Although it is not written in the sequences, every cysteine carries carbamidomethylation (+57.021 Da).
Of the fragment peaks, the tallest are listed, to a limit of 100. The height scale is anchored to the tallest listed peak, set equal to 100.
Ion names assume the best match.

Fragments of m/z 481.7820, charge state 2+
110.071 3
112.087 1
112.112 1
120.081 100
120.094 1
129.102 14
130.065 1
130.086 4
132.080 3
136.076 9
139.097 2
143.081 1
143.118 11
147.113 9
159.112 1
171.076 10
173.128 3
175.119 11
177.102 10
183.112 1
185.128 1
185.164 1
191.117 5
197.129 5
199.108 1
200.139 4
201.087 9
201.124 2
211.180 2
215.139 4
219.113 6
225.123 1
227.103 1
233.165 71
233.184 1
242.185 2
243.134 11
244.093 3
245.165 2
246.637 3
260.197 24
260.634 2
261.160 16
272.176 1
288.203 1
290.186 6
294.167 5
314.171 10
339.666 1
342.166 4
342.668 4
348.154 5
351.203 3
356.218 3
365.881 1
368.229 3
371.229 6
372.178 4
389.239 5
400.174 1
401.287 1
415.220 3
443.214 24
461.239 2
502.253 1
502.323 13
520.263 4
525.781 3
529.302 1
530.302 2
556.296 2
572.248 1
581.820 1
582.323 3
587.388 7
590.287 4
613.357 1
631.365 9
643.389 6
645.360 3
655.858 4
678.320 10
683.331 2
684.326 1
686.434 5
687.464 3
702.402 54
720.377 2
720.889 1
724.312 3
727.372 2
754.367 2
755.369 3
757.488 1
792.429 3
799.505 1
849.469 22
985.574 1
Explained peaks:
| m/z | ion |
|---|---|
| 120.081 | F immonium |
| 233.165 | a2 |
| 702.402 | y6 |
| 260.197 | y2 |
| 443.214 | internal-AELE |
| 849.469 | y7 |
| 261.160 | b2 |
| 129.102 | y1-H2O |
| 502.323 | y4 |
| 243.134 | internal-EL |
| 314.171 | internal-AEL |
| 147.113 | y1 |
| 631.365 | y5 |
| 201.087 | internal-AE |
| 371.229 | y3-H2O |
| 219.113 | internal-FA |
| 389.239 | y3 |
| 348.154 | internal-FAE |
| 191.117 | internal-FA-CO |
| 130.086 | y1-NH3 |
| 215.139 | internal-EL-CO |
| 372.178 | internal-ELE |
| 356.218 | internal-LEI |
| 242.185 | y2-H2O |
| 461.239 | b4 |
| 225.123 | internal-EL-H2O |
| 613.357 | y5-H2O |
Call: LFAELEIK
Probability: 0.99
Mods: none
Chemical formula: C46H75N9O13
Calculated monoisotopic mass: 961.5484 Da
Precursor mass error: +1.1 ppm
Explained intensity: 66%
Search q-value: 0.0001
From protein: DnaJ homolog subfamily C member 8 (DNAJC8, O75937)
Taxon: Homo sapiens
Precursor neutral mass: 961.549 Da
Order not fixed by the main ion series: none
Probable co-eluting peptide: RHPEYAVSVLLR, charge 3, m/z 480.61; its peaks: y1 175.119, y2 288.203, b2 294.167, y3 401.287, b4 520.263, y5 587.388, b6 754.367, y7 757.488

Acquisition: Organism of origin: Homo sapiens. The sample: strain: LN308 glioblastoma cell line; material: conditioned medium (secretome); medium: serum-free DMEM; extract: ethanol-precipitated proteins, tryptic digest. Protein cleavage by trypsin. The instrument in this experiment was Q Exactive; ions were fragmented by HCD.